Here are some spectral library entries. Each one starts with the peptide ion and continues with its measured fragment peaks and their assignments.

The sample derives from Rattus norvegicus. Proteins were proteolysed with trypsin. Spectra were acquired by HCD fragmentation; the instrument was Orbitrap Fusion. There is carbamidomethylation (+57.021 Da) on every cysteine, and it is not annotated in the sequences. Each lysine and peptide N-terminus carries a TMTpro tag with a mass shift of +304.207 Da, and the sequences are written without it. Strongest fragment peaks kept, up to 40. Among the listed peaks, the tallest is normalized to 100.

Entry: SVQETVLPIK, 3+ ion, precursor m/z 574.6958
mass = 167.082; y = 5
mass = 183.150; y = 38; id = internal-LP-CO
mass = 185.092; y = 4
mass = 195.077; y = 13
mass = 211.144; y = 8; id = internal-LP
mass = 213.087; y = 20
mass = 230.171; y = 12
mass = 233.181; y = 5
mass = 241.082; y = 14
mass = 258.109; y = 5; id = internal-QE
mass = 305.215; y = 11; id = whole tag
mass = 306.109; y = 6
mass = 310.191; y = 14
mass = 324.119; y = 11
mass = 331.232; y = 18; id = y3++
mass = 341.146; y = 8
mass = 374.236; y = 8
mass = 374.712; y = 7
mass = 392.247; y = 41; id = b1
mass = 416.231; y = 12
mass = 425.236; y = 5
mass = 451.321; y = 100; id = y1
mass = 463.321; y = 11; id = a2
mass = 473.305; y = 15; id = b2-H2O
mass = 491.316; y = 91; id = b2
mass = 508.342; y = 13
mass = 564.405; y = 36; id = y2
mass = 591.380; y = 5; id = a3
mass = 619.375; y = 68; id = b3
mass = 661.458; y = 91; id = y3
mass = 720.422; y = 6; id = a4
mass = 748.417; y = 52; id = b4
mass = 774.542; y = 9; id = y4
mass = 805.439; y = 9
mass = 821.470; y = 6; id = a5
mass = 831.454; y = 62; id = b5-H2O
mass = 849.465; y = 42; id = b5
mass = 920.539; y = 5; id = a6
mass = 930.523; y = 6; id = b6-H2O
mass = 948.534; y = 9; id = b6
Estimated probability: 99%

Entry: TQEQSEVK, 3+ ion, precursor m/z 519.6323
mass = 136.076; y = 10
mass = 147.077; y = 8
mass = 175.119; y = 8
mass = 183.113; y = 5
mass = 189.087; y = 11; id = internal-SE-CO
mass = 194.630; y = 5
mass = 198.088; y = 8
mass = 199.072; y = 14; id = internal-SE-H2O
mass = 217.082; y = 9; id = internal-SE
mass = 226.412; y = 18
mass = 230.171; y = 26
mass = 232.177; y = 10
mass = 240.098; y = 12
mass = 241.082; y = 10
mass = 248.194; y = 5
mass = 258.659; y = 9
mass = 305.215; y = 29; id = whole tag
mass = 322.241; y = 8
mass = 327.130; y = 8
mass = 348.257; y = 4
mass = 362.236; y = 12
mass = 378.268; y = 7; id = a1
mass = 388.252; y = 25
mass = 392.266; y = 8
mass = 405.278; y = 6
mass = 406.263; y = 51; id = b1
mass = 419.258; y = 24
mass = 420.242; y = 46
mass = 420.261; y = 45
mass = 423.289; y = 12
mass = 451.321; y = 100; id = y1
mass = 491.335; y = 18
mass = 516.311; y = 12; id = b2-H2O
mass = 534.322; y = 57; id = b2
mass = 550.390; y = 46; id = y2
mass = 635.369; y = 12; id = a3
mass = 663.365; y = 41; id = b3
mass = 680.390; y = 4
mass = 766.463; y = 9; id = y4
mass = 791.423; y = 4; id = b4
Estimated probability: 99%

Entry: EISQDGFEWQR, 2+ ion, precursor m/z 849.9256
mass = 120.081; y = 14; id = F immonium
mass = 136.076; y = 5
mass = 158.093; y = 5; id = y1-NH3
mass = 159.092; y = 17; id = W immonium
mass = 175.119; y = 31; id = y1
mass = 195.077; y = 4
mass = 205.098; y = 5; id = internal-GF
mass = 226.078; y = 4
mass = 226.089; y = 4
mass = 226.098; y = 16
mass = 226.104; y = 10
mass = 230.171; y = 16
mass = 233.181; y = 6
mass = 250.119; y = 17
mass = 259.093; y = 5
mass = 269.125; y = 8
mass = 278.114; y = 21
mass = 286.152; y = 13; id = y2-NH3
mass = 305.215; y = 12; id = whole tag
mass = 344.720; y = 10
mass = 390.130; y = 4
mass = 406.263; y = 5; id = a1
mass = 407.157; y = 12
mass = 434.258; y = 26; id = b1
mass = 451.321; y = 17
mass = 455.204; y = 5
mass = 472.232; y = 9; id = y3-NH3
mass = 489.258; y = 25; id = y3
mass = 522.359; y = 4
mass = 536.200; y = 9
mass = 547.342; y = 11; id = b2
mass = 634.375; y = 4; id = b3
mass = 688.433; y = 4
mass = 822.390; y = 100; id = y6
mass = 934.483; y = 4; id = b6
mass = 1210.594; y = 4; id = b8
mass = 1526.695; y = 10
mass = 1538.706; y = 18
mass = 1542.714; y = 13
mass = 1543.724; y = 21
Estimated probability: 99%

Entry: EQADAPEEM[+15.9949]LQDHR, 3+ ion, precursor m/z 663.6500
mass = 175.119; y = 59; id = y1
mass = 183.077; y = 9
mass = 199.108; y = 35
mass = 226.883; y = 49
mass = 227.103; y = 15
mass = 230.171; y = 63
mass = 233.181; y = 9
mass = 248.194; y = 28
mass = 272.172; y = 45
mass = 305.215; y = 53; id = whole tag
mass = 312.178; y = 100; id = y2
mass = 319.194; y = 61
mass = 322.242; y = 45
mass = 345.214; y = 15
mass = 392.248; y = 12
mass = 404.283; y = 14
mass = 420.258; y = 9
mass = 433.274; y = 29
mass = 434.257; y = 62; id = b1
mass = 448.274; y = 16
mass = 451.321; y = 29
mass = 465.300; y = 55
mass = 552.369; y = 27
mass = 562.317; y = 41; id = b2
mass = 566.349; y = 30
mass = 575.385; y = 9
mass = 602.348; y = 10
mass = 603.380; y = 16
mass = 606.345; y = 13
mass = 633.353; y = 10; id = b3
mass = 636.367; y = 9
mass = 645.390; y = 61
mass = 668.351; y = 10; id = y5
mass = 748.381; y = 75; id = b4
mass = 751.387; y = 9; id = y6-CH4SO
mass = 819.416; y = 16; id = b5
mass = 880.426; y = 11; id = y7-CH4SO
mass = 1106.521; y = 11; id = y9-CH4SO
mass = 1545.839; y = 8
mass = 1670.330; y = 8
Estimated probability: 99%

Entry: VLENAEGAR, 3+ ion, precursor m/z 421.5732
mass = 120.081; y = 4
mass = 136.076; y = 28
mass = 143.082; y = 6
mass = 158.093; y = 27; id = y1-NH3
mass = 166.087; y = 5
mass = 171.138; y = 4
mass = 173.092; y = 5
mass = 175.119; y = 37; id = y1
mass = 186.088; y = 14; id = internal-NA
mass = 188.648; y = 9
mass = 226.082; y = 4
mass = 226.642; y = 18
mass = 230.171; y = 19
mass = 233.180; y = 4
mass = 248.194; y = 9
mass = 252.098; y = 5
mass = 272.173; y = 4
mass = 303.178; y = 43; id = y3
mass = 304.231; y = 5
mass = 305.215; y = 50; id = whole tag
mass = 322.241; y = 44
mass = 323.226; y = 15
mass = 364.196; y = 5
mass = 376.289; y = 40; id = a1
mass = 404.283; y = 100; id = b1
mass = 410.202; y = 18
mass = 414.211; y = 6; id = y4-H2O
mass = 432.221; y = 24; id = y4
mass = 451.321; y = 14
mass = 503.258; y = 14; id = y5
mass = 508.342; y = 5
mass = 517.368; y = 37; id = b2
mass = 600.275; y = 5; id = y6-NH3
mass = 646.410; y = 15; id = b3
mass = 681.367; y = 5
mass = 682.368; y = 9
mass = 685.378; y = 4
mass = 686.382; y = 10
mass = 687.383; y = 12
mass = 711.306; y = 5
Estimated probability: 99%

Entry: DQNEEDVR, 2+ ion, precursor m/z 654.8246
mass = 142.066; y = 2
mass = 142.098; y = 2
mass = 158.093; y = 4; id = y1-NH3
mass = 158.730; y = 2
mass = 175.119; y = 33; id = y1
mass = 187.108; y = 2
mass = 200.115; y = 2
mass = 205.534; y = 2
mass = 207.246; y = 2
mass = 225.481; y = 2
mass = 225.886; y = 11
mass = 225.893; y = 8
mass = 228.398; y = 2
mass = 230.171; y = 3
mass = 244.180; y = 2
mass = 257.161; y = 3; id = y2-NH3
mass = 272.172; y = 9
mass = 274.188; y = 100; id = y2
mass = 305.216; y = 9; id = whole tag
mass = 364.630; y = 2
mass = 389.215; y = 3; id = y3
mass = 420.242; y = 7; id = b1
mass = 449.269; y = 2
mass = 454.709; y = 2
mass = 481.242; y = 12
mass = 518.258; y = 7; id = y4
mass = 548.302; y = 2; id = b2
mass = 662.346; y = 3; id = b3
mass = 741.901; y = 2
mass = 791.384; y = 3; id = b4
mass = 871.391; y = 2; id = y7-H2O
mass = 889.401; y = 14; id = y7
mass = 973.379; y = 2
mass = 973.437; y = 2
mass = 1035.456; y = 8; id = b6
mass = 1095.143; y = 2
mass = 1148.501; y = 7
mass = 1152.511; y = 8
mass = 1154.518; y = 10
mass = 1222.903; y = 2
Estimated probability: 99%